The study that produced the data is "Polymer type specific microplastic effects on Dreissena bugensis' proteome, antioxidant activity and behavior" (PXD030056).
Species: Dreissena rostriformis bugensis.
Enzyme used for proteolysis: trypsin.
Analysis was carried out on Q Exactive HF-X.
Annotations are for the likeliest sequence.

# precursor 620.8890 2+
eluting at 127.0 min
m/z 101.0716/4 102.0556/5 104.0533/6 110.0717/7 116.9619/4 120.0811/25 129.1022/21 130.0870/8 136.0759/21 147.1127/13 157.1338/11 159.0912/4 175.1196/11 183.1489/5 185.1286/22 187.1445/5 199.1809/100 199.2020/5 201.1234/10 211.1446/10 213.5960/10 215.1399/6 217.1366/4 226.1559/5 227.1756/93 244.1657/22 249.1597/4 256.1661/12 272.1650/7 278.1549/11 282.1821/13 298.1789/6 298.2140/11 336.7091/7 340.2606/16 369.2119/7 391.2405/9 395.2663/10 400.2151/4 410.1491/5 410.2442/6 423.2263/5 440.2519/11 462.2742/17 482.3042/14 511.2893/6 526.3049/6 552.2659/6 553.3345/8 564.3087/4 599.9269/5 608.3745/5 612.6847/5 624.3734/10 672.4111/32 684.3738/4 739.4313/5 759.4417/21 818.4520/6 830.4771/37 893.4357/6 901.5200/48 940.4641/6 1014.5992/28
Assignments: 104.0533: M immonium, 129.1022: y1-18, 130.0870: y1-17, 147.1127: y1, 157.1338: internal LA-28, 183.1489: internal PI-28, 185.1286: internal LA, 199.1809: a2, 211.1446: internal PI, 227.1756: b2, 256.1661: internal LAA, 278.1549: y2, 282.1821: internal PIA, 298.2140: internal LLA, 336.7091: y6^2, 340.2606: b3, 369.2119: internal ASPI, 391.2405: y3, 395.2663: internal PIAL, 462.2742: y4, 526.3049: internal PIALM, 672.4111: y6, 759.4417: y7, 830.4771: y8, 901.5200: y9, 1014.5992: y10
Top hit: LLLAASPIALMK, 99%
Modified residues: none; Mass error: +0.8 ppm; Share of listed intensity explained: 66%; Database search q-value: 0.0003; Source protein: Creatinase N-terminal domain-containing protein (DPMN_165428, A0A9D4F0L2); Stretches of unproven order: P7-I8